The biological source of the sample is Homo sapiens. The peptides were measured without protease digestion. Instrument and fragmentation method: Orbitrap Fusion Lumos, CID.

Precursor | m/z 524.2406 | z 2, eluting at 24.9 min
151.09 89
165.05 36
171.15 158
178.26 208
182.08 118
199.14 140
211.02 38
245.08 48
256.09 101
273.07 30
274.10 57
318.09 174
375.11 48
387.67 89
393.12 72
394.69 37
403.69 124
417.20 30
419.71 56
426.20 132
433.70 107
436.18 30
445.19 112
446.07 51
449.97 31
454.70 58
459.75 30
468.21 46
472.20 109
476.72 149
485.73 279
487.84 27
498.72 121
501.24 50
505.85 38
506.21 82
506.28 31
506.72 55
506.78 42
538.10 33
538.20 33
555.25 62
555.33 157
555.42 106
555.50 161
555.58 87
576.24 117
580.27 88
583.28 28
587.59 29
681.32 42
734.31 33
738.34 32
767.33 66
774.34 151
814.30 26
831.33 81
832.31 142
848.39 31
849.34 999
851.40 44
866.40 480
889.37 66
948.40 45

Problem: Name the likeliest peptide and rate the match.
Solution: VVDEHTGQY, probability 0.99

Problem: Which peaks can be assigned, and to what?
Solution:
  171.15 a2
  182.08 y1
  199.14 b2
  433.70 b8^2
  468.21 y4
  580.27 b5
  681.32 b6
  734.31 y6
  738.34 b7
  831.33 y7-18
  832.31 y7-17
  848.39 b8-18
  849.34 y7
  866.40 b8
  948.40 y8

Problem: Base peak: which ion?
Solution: The identity of the m/z 849.34 peak is y7: the last 7 residues (DEHTGQY), charge 1+.